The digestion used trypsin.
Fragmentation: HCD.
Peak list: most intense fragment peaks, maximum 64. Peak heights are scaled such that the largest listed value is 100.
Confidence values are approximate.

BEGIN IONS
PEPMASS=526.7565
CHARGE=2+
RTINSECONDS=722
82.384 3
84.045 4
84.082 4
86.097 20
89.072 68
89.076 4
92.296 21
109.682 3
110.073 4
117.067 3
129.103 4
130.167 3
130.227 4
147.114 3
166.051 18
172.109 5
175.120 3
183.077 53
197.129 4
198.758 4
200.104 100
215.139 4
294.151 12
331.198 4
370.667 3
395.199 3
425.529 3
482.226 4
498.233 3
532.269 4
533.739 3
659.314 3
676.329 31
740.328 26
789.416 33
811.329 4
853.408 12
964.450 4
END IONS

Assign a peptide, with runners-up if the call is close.
1. AQLGSNSTM[+15.9949]K 99%

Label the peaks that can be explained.
200.104 is b2; 183.077 is b2-17; 789.416 is y8-64; 676.329 is y7-64; 740.328 is y7; 86.097 is immonium L/I; 853.408 is y8; 294.151 is y2; 172.109 is a2; 84.045 is immonium Q-17; 129.103 is y1-18; 331.198 is y3-64; 482.226 is y4; 84.082 is immonium K-17; 964.450 is y9-17; 370.667 is y7^2; 147.114 is y1; 395.199 is y3